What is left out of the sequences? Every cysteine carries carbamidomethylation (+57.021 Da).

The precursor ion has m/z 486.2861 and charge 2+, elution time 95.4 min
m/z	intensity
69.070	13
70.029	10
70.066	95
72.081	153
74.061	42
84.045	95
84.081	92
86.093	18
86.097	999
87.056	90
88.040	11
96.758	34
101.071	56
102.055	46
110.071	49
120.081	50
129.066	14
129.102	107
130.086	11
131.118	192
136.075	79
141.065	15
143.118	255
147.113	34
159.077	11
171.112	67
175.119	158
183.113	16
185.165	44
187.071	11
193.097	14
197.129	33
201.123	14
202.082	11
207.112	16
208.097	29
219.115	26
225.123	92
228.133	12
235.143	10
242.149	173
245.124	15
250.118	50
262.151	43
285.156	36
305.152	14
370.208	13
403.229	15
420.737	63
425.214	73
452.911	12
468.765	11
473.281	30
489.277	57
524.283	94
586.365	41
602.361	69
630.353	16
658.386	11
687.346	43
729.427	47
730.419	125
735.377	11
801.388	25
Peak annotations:
  86.10 imm. L/I
  242.15 b(2)
  175.12 y(1)
  730.42 y(6)
  84.05 imm. Q-NH3
  225.12 b(2)-NH3
  87.06 imm. N
  602.36 y(5)
  420.74 y(7)-H2O 2+
  489.28 y(4)
  101.07 imm. Q
  262.15 y(2)
  183.11 int(LS-H2O)
  245.12 y(2)-NH3
  201.12 int(LS)
  370.21 b(3)
  228.13 int(LN)
Possible peptides:
- LQQLNLSR, very high, 98%
Elemental formula: C41H74N14O13; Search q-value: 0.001; Source protein: Elongation factor Ts, mitochondrial (TRIADDRAFT_23029, B3RRU7); Order taken from the database: L1-Q2, N5-L6
Probably co-isolated: GLNYVYSR (2+), giving b(2) 171.11, b(3) 285.16, y(3) 425.21, y(4) 524.28, y(5) 687.35, y(6) 801.39

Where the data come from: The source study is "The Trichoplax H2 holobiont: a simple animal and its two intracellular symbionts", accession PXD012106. Material from Trichoplax sp. H2 was analysed. FASP digestion of pooled Trichoplax (10 or 30 animals), 0.8-3 ug peptide, nanoLC 75 cm C18 column with 460 min gradient, Q Exactive Plus. Sample conditions: material: whole animals. The protease used was trypsin. Fragmentation mode: HCD.